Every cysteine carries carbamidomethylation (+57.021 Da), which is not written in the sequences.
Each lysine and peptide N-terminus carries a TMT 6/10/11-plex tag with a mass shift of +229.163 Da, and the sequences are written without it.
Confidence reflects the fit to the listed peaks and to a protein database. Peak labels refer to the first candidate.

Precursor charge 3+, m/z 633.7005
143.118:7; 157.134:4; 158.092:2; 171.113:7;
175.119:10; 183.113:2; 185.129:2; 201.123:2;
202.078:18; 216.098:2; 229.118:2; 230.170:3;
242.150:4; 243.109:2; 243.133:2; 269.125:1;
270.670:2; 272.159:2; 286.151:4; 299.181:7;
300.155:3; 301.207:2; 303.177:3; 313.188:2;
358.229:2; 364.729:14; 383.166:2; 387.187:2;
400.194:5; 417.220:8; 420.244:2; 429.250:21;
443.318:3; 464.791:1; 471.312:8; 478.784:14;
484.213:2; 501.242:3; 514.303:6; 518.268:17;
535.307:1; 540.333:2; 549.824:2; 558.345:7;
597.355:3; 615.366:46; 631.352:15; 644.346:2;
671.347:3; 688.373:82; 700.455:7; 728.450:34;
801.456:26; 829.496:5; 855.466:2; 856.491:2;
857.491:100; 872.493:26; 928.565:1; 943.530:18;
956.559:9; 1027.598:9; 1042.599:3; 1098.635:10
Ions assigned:
mz,ion
175.12,y1
303.18,y2
417.22,y3
518.27,y4
631.35,y5
688.37,y6
801.46,y7
872.49,y8
943.53,y9
1042.60,y10
301.21,b1
358.23,b2
471.31,b3
558.35,b4
615.37,b5
728.45,b6
857.49,b7
956.56,b8
1027.60,b9
1098.64,b10
158.09,y1-NH3
286.15,y2-NH3
400.19,y3-NH3
501.24,y4-NH3
671.35,y6-NH3
855.47,y8-NH3
540.33,b4-H2O
597.36,b5-H2O
443.32,a3
700.46,a6
829.50,a7
928.57,a8
143.12,internal-GI-CO
157.13,internal-AI-CO
171.11,internal-GI
183.11,internal-IS-H2O
185.13,internal-AI
201.12,internal-IS
216.10,internal-TN
229.12,internal-EV
242.15,internal-VAA
243.11,internal-NQ
243.13,internal-LE
272.16,internal-GIT
300.16,internal-GLE
313.19,internal-AAIG
387.19,internal-SGLE
230.17,tag ion
Matches:
1. AGISGLEVAAIGITNQR | 99%
Modified residues: only the fixed ones
Chemical formula: C79[13C]4H144N23[15N]O26
Mass error: +0.5 ppm
Protein match: Glycerol kinase (glpK, A0AAD0YYI9)
Protein positions: 67-83
Observed mass: 1898.080 Da
Order not fixed by the main ion series: none

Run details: The sample was obtained from Chryseobacterium sp. P567. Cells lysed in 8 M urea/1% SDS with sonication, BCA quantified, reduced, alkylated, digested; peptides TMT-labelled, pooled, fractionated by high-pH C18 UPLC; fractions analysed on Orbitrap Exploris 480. Conditions of this sample: strain: WX1; material: cells; time: 24 h; medium: doxycycline degradation medium. The proteins were cleaved with trypsin. Instrument and fragmentation method: Orbitrap Exploris 480, HCD.